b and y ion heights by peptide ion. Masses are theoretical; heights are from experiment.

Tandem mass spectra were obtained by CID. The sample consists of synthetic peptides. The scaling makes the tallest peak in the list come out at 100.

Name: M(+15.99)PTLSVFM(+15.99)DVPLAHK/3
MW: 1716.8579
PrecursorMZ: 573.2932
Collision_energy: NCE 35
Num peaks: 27
245.095 9 b2
283.176 9 y5^2+
284.172 3 y2
332.711 8 y6^2+
346.143 2 b3
355.209 2 y3
390.224 3 y7^2+
459.227 2 b4
463.742 10 y8^2+
468.293 2 y4
537.276 33 y9^2+
546.259 28 b5
565.346 100 y5
586.810 6 y10^2+
630.326 23 y11^2+
645.328 11 b6
664.414 7 y6
686.868 11 y12^2+
737.392 23 y13^2+
779.441 16 y7
786.383 18 b14^2+
792.396 14 b7
926.476 3 y8
939.431 4 b8
1054.458 19 b9
1073.545 1 y9
1153.527 3 b10

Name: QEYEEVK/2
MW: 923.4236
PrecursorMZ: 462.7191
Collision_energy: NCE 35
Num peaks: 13
147.113 27 y1
246.181 75 y2
258.108 16 b2
334.169 47 y5^2+
375.224 100 y3
398.690 9 y6^2+
421.172 12 b3
504.266 63 y4
550.214 3 b4
667.330 72 y5
679.257 24 b5
778.325 8 b6
796.372 4 y6

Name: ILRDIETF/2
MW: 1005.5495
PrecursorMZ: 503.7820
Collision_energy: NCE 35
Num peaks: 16
166.086 42 y1
227.175 5 b2
267.134 63 y2
370.719 3 b6^2+
383.277 7 b3
390.698 3 y6^2+
396.177 7 y3
421.243 41 b7^2+
447.240 3 y7^2+
498.303 4 b4
611.388 23 b5
624.288 2 y5
740.430 100 b6
780.389 16 y6
841.478 82 b7
893.473 3 y7

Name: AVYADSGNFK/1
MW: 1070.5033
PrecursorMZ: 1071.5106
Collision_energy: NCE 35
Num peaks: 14
334.176 3 b3
405.213 3 b4
408.224 9 y3
465.246 19 y4
520.240 7 b5
552.278 100 y5
607.272 6 b6
664.294 5 b7
667.305 31 y6
738.342 34 y7
778.337 12 b8
901.405 58 y8
925.405 36 b9
1000.473 4 y9

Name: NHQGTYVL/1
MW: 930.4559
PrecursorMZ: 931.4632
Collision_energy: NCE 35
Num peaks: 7
380.168 6 b3
437.189 2 b4
538.237 7 b5
680.361 19 y6
701.300 36 b6
800.369 100 b7
817.420 9 y7

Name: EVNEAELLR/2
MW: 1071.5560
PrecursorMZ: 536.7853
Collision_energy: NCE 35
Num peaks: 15
175.119 18 y1
229.118 9 b2
288.203 49 y2
343.161 2 b3
401.287 87 y3
422.730 30 y7^2+
472.204 9 b4
530.330 36 y4
543.241 3 b5
601.367 100 y5
672.284 4 b6
730.409 18 y6
785.368 4 b7
844.452 44 y7
898.452 5 b8

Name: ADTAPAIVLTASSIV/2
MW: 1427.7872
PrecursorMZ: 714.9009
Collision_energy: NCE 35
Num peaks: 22
231.170 1 y2
288.119 3 b3
318.202 2 y3
359.156 10 b4
405.234 3 y4
456.209 1 b5
476.271 5 y5
527.246 5 b6
577.319 18 y6
640.330 88 b7
690.403 69 y7
739.398 43 b8
789.472 100 y8
852.483 18 b9
902.556 3 y9
953.530 9 b10
1024.567 5 b11
1070.646 23 y11
1111.599 4 b12
1141.683 3 y12
1198.631 3 b13
1311.715 4 b14